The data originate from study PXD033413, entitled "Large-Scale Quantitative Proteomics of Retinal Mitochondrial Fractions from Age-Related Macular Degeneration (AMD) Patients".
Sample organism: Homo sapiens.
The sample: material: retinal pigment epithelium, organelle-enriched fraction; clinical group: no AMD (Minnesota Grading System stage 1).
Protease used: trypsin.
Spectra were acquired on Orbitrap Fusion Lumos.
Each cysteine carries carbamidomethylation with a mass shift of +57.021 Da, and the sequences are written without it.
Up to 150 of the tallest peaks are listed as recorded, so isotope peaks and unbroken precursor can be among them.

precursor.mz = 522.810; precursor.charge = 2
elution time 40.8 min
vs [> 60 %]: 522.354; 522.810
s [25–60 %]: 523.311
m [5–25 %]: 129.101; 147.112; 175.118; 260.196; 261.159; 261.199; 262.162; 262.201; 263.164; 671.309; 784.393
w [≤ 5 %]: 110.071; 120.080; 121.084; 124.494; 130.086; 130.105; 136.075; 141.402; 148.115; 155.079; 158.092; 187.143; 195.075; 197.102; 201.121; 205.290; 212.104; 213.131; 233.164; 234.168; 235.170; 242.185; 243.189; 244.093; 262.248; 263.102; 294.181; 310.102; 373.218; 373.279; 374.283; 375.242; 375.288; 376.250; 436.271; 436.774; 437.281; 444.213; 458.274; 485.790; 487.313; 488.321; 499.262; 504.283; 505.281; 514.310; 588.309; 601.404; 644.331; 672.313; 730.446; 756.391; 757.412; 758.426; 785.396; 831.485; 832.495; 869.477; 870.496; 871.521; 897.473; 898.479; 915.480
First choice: GRTELSLLR (probable)
PTMs: none | Molecular formula: C44H81N15O14 | Theoretical neutral mass: 1043.6087 Da | Cleavages seen: 7 of 8 | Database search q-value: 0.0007 | Measured neutral mass: 1043.605 Da
Annotated peaks: 175.118 = y1; 488.321 = y4; 601.404 = y5; 730.446 = y6; 831.485 = y7; 444.213 = b4; 644.331 = b6; 757.412 = b7; 870.496 = b8; 158.092 = y1-NH3; 485.790 = y8-NH3²⁺; 197.102 = b2-NH3; 522.810 = precursor²⁺; 523.311 = precursor²⁺+i; 832.495 = y7+i